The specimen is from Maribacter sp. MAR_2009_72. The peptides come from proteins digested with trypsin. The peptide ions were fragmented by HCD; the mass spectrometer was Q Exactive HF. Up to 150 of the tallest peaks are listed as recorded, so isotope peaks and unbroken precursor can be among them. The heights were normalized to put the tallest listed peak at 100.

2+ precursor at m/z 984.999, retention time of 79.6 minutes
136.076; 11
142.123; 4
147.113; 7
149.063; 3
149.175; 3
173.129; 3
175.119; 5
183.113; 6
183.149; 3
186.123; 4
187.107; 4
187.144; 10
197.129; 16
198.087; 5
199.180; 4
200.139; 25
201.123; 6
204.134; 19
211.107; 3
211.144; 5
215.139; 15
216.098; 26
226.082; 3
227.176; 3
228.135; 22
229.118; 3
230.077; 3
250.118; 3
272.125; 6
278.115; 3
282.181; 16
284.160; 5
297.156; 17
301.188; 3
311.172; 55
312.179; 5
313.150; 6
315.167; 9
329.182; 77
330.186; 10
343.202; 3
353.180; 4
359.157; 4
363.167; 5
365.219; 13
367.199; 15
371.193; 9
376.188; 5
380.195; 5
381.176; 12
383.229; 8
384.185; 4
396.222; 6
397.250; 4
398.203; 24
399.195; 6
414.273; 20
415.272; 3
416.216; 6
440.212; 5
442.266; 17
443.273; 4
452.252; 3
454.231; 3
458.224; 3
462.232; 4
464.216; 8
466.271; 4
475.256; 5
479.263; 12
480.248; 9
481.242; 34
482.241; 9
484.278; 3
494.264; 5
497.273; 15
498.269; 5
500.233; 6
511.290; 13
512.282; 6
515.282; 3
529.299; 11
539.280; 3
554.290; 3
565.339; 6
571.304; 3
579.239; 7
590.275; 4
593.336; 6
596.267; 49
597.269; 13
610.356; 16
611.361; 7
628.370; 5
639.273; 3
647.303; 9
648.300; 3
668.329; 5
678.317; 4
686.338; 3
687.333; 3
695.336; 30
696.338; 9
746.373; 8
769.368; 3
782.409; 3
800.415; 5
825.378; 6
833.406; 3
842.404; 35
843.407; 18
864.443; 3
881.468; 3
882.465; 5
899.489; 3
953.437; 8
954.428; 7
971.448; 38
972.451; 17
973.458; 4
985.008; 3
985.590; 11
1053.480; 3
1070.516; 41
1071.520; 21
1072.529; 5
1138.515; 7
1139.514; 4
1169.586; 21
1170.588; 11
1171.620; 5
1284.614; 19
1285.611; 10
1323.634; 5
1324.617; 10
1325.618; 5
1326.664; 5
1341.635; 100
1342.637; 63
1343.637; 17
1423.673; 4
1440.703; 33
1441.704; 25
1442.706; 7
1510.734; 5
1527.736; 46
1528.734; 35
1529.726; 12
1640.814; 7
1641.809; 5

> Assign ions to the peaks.
y1 +K at 147.113, y2 +G at 204.134, y3 +Y at 367.199, y4 +N at 481.242, y5 +D at 596.267, y6 +V at 695.336, y7 +F at 842.404, y8 +E at 971.448, y9 +V at 1070.516, y10 +V at 1169.586, y11 +D at 1284.614, y12 +G at 1341.635, y13 +V at 1440.703, y14 +S at 1527.736, y15 +L at 1640.814, b2 +IT at 215.139, b3 +N at 329.182, b4 +L at 442.266, b5 +S at 529.299, b6 +V at 628.370, b8 +GD at 800.415, b9 +V at 899.489, y2-H2O at 186.123, y2-NH3 at 187.107, y4-NH3 at 464.216, y5-NH3 at 579.239, y7-NH3 at 825.378, y8-H2O at 953.437, y8-NH3 at 954.428, y9-NH3 at 1053.480, y12-H2O at 1323.634, y12-NH3 at 1324.617, y13-NH3 at 1423.673, b2-H2O at 197.129, b3-H2O at 311.172, b5-H2O at 511.290, b6-H2O at 610.356, b8-H2O at 782.409, b9-H2O at 881.468, b9-NH3 at 882.465, a2 at 187.144, a3 at 301.188, a4 at 414.273, int. LS-CO at 173.129, int. LS-H2O at 183.113, int. TN-H2O at 198.087, int. NL-CO at 200.139, int. LS at 201.123, int. VE-H2O at 211.107, int. TN at 216.098, int. NL at 228.135, int. VE at 229.118, int. DN at 230.077, int. NY-CO at 250.118, int. VGD at 272.125, int. NY at 278.115, int. NLS-H2O at 297.156, int. NLS at 315.167, int. SVGD at 359.157, int. VGDV at 371.193, int. VEF at 376.188, int. TNLS at 416.216, int. VVEF at 475.256, immonium Y at 136.076, b3 isotope at 330.186, a4 isotope at 415.272, b4 isotope at 443.273, y4 isotope at 482.241, y5 isotope at 597.269, b6-H2O isotope at 611.361, y6 isotope at 696.338, y7 isotope at 843.407, y8 isotope at 972.451, y8 2nd isotope at 973.458, y9 isotope at 1071.520, y9 2nd isotope at 1072.529, y10 isotope at 1170.588, y11 isotope at 1285.611, y12-NH3 isotope at 1325.618, y12 isotope at 1342.637, y12 2nd isotope at 1343.637, y13 isotope at 1441.704, y13 2nd isotope at 1442.706, y14 isotope at 1528.734, y14 2nd isotope at 1529.726, y15 isotope at 1641.809

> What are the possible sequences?
ITNLSVGDVVEFVDNYGK (prob. 0.99)